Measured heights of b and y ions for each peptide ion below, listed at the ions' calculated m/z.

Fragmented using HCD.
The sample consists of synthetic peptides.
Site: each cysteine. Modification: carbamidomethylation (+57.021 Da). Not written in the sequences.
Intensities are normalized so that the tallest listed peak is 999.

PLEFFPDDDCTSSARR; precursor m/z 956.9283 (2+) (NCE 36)
175.119	386	y1
211.144	644	b2
340.187	999	b3
476.717	128	y8++
487.255	659	b4
534.230	256	y9++
634.324	147	b5
640.270	210	y11++
713.804	90	y12++
787.339	217	y13++
837.400	285	y7
846.403	35	b7
851.860	125	y14++
908.402	87	y15++
952.427	200	y8
961.430	39	b8
1067.453	128	y9
1279.533	130	y11

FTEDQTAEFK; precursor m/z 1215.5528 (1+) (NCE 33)
147.113	230	y1
249.123	422	b2
294.181	999	y2
378.166	152	b3
423.224	289	y3
493.193	477	b4
494.261	772	y4
595.309	615	y5
621.251	187	b5
722.299	199	b6
723.367	258	y6
793.336	130	b7
838.394	224	y7
922.379	107	b8
967.437	96	y8
1068.484	59	y9
1069.447	34	b9

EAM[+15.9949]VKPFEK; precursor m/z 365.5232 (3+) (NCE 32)
147.113	320	y1
260.642	192	y4++
276.155	287	y2
324.689	96	y5++
374.224	31	y6++
423.224	327	y3
447.741	78	y7++
483.260	29	y8++
520.277	999	y4
648.372	111	y5
747.440	39	y6

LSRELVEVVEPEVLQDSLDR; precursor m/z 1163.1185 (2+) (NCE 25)
175.119	550	y1
357.224	41	b3
490.262	714	y4
827.462	149	b7
945.500	60	y8
1025.599	68	b9
1154.642	999	b10
1171.595	558	y10
1300.638	89	y11
1380.737	112	b12
1399.706	45	y12
1498.775	149	y13
1835.975	391	b16
1969.012	38	y17

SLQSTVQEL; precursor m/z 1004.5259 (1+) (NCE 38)
132.102	302	y1
201.123	935	b2
329.182	999	b3
389.203	50	y3
416.214	190	b4
517.262	38	b5

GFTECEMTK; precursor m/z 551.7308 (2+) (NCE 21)
147.113	81	y1
205.097	287	b2
248.160	106	y2
306.145	153	b3
379.201	38	y3
399.162	9	y6++
435.187	27	b4
449.686	623	y7++
508.244	58	y4
523.220	52	y8++
595.218	7	b5
668.274	359	y5
724.261	9	b6
797.317	373	y6
855.301	24	b7
898.365	999	y7
956.349	32	b8

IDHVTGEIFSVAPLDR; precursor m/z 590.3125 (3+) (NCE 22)
175.119	20	y1
250.645	174	y4++
286.164	102	y5++
290.146	6	y2
335.698	30	y6++
366.177	11	b3
376.682	14	b7++
379.214	53	y7++
403.230	22	y3
433.224	75	b8++
452.748	121	y8++
465.246	25	b4
500.283	999	y4
506.759	131	b9++
509.290	4	y9++
550.275	208	b10++
566.293	19	b5
571.320	832	y5
599.809	78	b11++
623.315	6	b6
635.327	87	b12++
670.388	268	y6
740.396	6	b14++
752.357	217	b7
757.420	409	y7
865.441	391	b8
904.489	89	y8
1012.510	110	b9
1099.542	78	b10
1198.610	13	b11
1269.647	28	b12

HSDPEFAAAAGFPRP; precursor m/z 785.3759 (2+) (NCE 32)
116.071	30	y1
225.098	465	b2
340.125	555	b3
369.224	58	y3
566.221	31	b5
573.314	74	y5
615.817	27	y12++
644.352	80	y6
713.289	71	b6
715.389	101	y7
784.326	52	b7
786.426	159	y8
855.363	32	b8
857.463	138	y9
1004.531	170	y10
1133.574	66	y11
1230.627	999	y12
1345.654	269	y13
1432.686	197	y14

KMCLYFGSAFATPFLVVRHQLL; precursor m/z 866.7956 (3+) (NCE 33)
132.102	142	y1
245.186	90	y2
529.744	96	b9++
533.257	83	b4
611.377	352	y10++
666.405	142	y5
696.321	81	b5
765.473	283	y6
843.389	143	b6
864.541	410	y7
900.411	100	b7
917.457	83	b16++
977.625	355	y8
987.443	122	b8
1058.480	442	b9
1124.694	236	y9
1205.548	109	b10
1221.747	999	y10
1276.585	114	b11
1322.794	109	y11

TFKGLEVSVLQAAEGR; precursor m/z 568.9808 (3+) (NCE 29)
175.119	36	y1
216.614	19	y4++
232.140	189	y2
249.123	30	b2
316.162	45	y6++
361.183	135	y3
372.704	101	y7++
377.218	17	b3
388.221	32	b7++
431.737	108	b8++
432.220	507	y4
481.271	41	b9++
503.257	947	y5
537.813	48	b10++
547.324	52	b5
601.843	25	b11++
631.316	999	y6
637.361	28	b12++
676.366	130	b6
728.910	14	y14++
744.400	500	y7
775.435	138	b7
802.444	13	y15++
843.468	57	y8
862.467	278	b8
930.500	71	y9
961.535	352	b9
1074.619	71	b10

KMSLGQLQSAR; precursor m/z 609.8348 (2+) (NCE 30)
175.119	198	y1
260.143	136	b2
333.188	59	y3
347.175	25	b3
460.259	25	b4
461.247	94	y4
545.787	61	y10++
574.331	145	y5
645.339	19	b6
702.389	114	y6
758.423	18	b7
759.411	638	y7
872.495	235	y8
886.482	22	b8
959.527	999	y9
1090.567	599	y10

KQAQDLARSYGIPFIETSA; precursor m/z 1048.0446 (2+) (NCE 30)
177.087	112	y2
257.161	49	b2
278.135	137	y3
328.198	45	b3
407.177	74	y4
456.257	11	b4
520.261	75	y5
571.283	128	b5
581.304	17	b10++
609.815	107	b11++
666.357	459	b12++
667.330	27	y6
684.367	23	b6
706.364	36	y13++
714.883	279	b13++
755.405	41	b7
764.383	824	y7
788.418	747	b14++
844.960	639	b15++
877.467	38	y8
909.481	551	b16++
911.506	75	b8
960.005	228	b17++
998.538	47	b9
1003.521	169	b18++
1161.601	99	b10
1218.623	145	b11
1331.707	999	b12
1340.684	27	y12
1524.806	18	y14

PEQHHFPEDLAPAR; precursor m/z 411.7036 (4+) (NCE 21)
172.108	218	y3++
175.119	81	y1
227.103	14	b2
246.156	39	y2
343.209	880	y3
373.161	73	b9+++
414.246	107	y4
501.725	20	b8++
559.239	999	b9++
615.781	662	b10++
629.279	36	b5
651.299	63	b11++
776.347	46	b6